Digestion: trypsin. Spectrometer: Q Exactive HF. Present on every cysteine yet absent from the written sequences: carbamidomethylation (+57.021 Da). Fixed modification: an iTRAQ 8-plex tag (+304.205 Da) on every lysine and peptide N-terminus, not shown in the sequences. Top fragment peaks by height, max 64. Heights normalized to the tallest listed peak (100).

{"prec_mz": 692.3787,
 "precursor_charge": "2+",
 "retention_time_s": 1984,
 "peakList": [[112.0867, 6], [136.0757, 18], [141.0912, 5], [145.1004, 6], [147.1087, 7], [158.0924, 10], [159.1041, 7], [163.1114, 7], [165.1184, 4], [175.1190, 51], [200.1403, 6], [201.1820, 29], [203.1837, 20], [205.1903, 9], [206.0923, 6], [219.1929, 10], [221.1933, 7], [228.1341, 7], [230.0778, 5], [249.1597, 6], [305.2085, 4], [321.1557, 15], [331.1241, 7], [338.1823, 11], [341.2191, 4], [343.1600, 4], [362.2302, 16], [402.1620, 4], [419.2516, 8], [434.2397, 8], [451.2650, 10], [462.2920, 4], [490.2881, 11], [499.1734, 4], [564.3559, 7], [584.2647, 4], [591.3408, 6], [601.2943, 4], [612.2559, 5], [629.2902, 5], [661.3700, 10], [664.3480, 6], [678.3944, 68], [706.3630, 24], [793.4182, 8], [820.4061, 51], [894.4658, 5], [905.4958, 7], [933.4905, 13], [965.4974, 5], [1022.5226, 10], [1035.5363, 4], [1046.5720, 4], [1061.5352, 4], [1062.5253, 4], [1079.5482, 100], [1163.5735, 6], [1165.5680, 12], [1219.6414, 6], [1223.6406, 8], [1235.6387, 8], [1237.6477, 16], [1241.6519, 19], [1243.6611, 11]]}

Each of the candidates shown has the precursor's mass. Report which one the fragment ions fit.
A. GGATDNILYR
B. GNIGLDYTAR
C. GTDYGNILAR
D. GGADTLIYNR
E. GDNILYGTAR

Result: A, GGATDNILYR. Matched b and y ions stand at 17 for A, 3 for B, 3 for C, 9 for D and 3 for E.

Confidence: 99%
Matched peaks: {"y1": 175.1190, "y2": 338.1823, "y3": 451.2650, "y4": 564.3559, "y5": 678.3944, "y6": 793.4182, "y7": 894.4658, "y8": 965.4974, "y9": 1022.5226, "b1": 362.2302, "b2": 419.2516, "b3": 490.2881, "b4": 591.3408, "b5": 706.3630, "b6": 820.4061, "b7": 933.4905, "b8": 1046.5720, "y1-NH3": 158.0924, "y2-NH3": 321.1557, "y3-NH3": 434.2397, "y5-NH3": 661.3700, "a3": 462.2920, "a7": 905.4958, "internal NI-CO": 200.1403, "internal NI": 228.1341, "internal DN": 230.0778, "internal TDN": 331.1241, "internal NIL": 341.2191, "internal DNI": 343.1600, "internal ATDN": 402.1620, "immonium R-NH3": 112.0867, "immonium Y": 136.0757}